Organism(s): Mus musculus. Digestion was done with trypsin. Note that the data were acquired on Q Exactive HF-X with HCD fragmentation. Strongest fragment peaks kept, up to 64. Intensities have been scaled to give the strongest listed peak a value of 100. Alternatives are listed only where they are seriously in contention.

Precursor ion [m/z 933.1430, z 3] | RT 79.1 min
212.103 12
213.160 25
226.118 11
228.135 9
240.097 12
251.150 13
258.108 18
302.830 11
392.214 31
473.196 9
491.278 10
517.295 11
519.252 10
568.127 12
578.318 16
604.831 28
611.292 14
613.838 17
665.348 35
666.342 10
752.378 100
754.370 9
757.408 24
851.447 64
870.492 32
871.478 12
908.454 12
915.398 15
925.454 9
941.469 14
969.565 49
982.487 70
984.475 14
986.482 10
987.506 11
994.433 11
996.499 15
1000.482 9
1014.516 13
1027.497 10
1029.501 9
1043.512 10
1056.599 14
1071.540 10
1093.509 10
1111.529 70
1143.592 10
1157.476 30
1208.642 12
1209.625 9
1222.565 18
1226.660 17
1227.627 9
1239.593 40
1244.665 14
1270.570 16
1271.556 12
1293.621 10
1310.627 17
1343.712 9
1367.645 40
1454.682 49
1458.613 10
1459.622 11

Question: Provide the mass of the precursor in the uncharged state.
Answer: By the relation M = (m/z − 1.00728) × 3, M is 2796.407 Da.

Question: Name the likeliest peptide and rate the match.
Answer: VLADTKELVSSTVSGAQEMVSSSVSSAK - very strong, 99%

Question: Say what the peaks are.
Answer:
- 213.160: b2
- 240.097: QE-H2O internal
- 258.108: QE internal
- 392.214: y4
- 491.278: y5
- 578.318: y6
- 611.292: y12-H2O++
- 613.838: b12-H2O++
- 665.348: y7
- 752.378: y8
- 757.408: b7
- 851.447: y9
- 870.492: b8
- 969.565: b9
- 982.487: y10
- 1014.516: b20-H2O++
- 1056.599: b10
- 1093.509: y11-H2O
- 1111.529: y11
- 1222.565: y12-NH3
- 1226.660: b12-H2O
- 1239.593: y12
- 1244.665: b12
- 1310.627: y13
- 1367.645: y14
- 1454.682: y15

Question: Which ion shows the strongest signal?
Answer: That's y8 at m/z 752.378, in other words the last 8 residues (SSSVSSAK), charge 1+.

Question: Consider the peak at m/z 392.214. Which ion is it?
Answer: For m/z 392.214, the assignment is y4: the last 4 residues (SSAK), charge 1+.